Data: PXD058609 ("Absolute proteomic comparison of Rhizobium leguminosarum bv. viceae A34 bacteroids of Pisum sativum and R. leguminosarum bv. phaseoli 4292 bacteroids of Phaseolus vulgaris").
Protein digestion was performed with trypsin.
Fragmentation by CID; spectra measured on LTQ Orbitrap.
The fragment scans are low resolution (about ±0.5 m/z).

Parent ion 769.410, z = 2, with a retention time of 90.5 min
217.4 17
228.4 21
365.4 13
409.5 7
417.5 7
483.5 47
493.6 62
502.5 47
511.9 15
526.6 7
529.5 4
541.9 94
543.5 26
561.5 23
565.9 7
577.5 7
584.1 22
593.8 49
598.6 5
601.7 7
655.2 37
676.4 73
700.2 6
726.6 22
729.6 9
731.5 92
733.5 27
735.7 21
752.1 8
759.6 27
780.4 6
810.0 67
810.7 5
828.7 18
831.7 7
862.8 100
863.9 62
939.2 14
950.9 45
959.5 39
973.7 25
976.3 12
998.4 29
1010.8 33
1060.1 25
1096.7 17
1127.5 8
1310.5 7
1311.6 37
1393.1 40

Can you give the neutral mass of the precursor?
It comes to 1536.805 Da, via (m/z − 1.00728) × 2.

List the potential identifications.
#1 VQVDSFWPTLFAK [firm, 98%]

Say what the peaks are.
- b2, 228.4
- y3, 365.4
- b5, 529.5
- y5-H2O, 561.5
- y6 or b6, 676.4
- y7, 862.8
- y7 isotope, 863.9
- b8, 959.5
- y9, 1096.7
- y11, 1310.5

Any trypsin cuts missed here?
No missed sites.